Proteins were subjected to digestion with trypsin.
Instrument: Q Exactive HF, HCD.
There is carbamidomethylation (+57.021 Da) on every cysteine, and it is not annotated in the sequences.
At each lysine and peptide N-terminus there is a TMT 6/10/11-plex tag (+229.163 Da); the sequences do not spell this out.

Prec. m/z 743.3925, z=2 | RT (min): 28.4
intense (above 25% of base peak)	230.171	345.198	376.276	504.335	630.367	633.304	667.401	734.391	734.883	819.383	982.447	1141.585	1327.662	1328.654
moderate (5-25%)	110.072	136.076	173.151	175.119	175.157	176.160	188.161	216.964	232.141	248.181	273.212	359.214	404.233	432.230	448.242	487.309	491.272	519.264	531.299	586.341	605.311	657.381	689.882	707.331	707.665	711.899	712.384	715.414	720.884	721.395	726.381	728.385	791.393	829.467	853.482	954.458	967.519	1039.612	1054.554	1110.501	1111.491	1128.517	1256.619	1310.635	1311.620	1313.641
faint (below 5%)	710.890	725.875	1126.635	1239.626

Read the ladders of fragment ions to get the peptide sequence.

From precursor m/z 743.3925 and charge 2+, the neutral mass comes to 1484.770 Da.

y-ion series, C-terminus onward, starting at 19.018 (water plus a proton):
y1 376.276: +357.258 = K(+229.16)
y2 504.335: +128.059 = Q
y3 667.401: +163.066 = Y
y4 853.482: +186.081 = W
y5 967.519: +114.037 = N
y6 1054.554: +87.035 = S
y7 1141.585: +87.031 = S
From the final y ion to the full peptide (MH+): 344.19 = D with the terminal +229.16

b ladder, read from the N-terminal end, beginning with a proton (1.007):
b1 345.198: +344.191 = D with the terminal +229.16
b2 432.230: +87.032 = S
b3 519.264: +87.034 = S
b4 633.304: +114.040 = N
b5 819.383: +186.079 = W
b6 982.447: +163.064 = Y
b7 1110.501: +128.054 = Q
Spacing between the final b ion and MH+ minus water: 357.27 = K(+229.16)

Matched peptide: DSSNWYQK. Calculated mass: 1484.767 Da.

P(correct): 0.99
Fragment matches: cleaved tag 230.17; parent-NH3^2 734.88; y1 376.28; b1 345.20; y2 504.34; y3 667.40; parent-H2O^2 734.39; b4 633.30; b5 819.38; y7 1141.59; b6 982.45; b7 1110.50; y4 853.48; a5 791.39; b2 432.23; y6 1054.55; b3 519.26; y5 967.52; a2 404.23; a4 605.31; a6 954.46; a3 491.27; y2-NH3 487.31; imm(Y) 136.08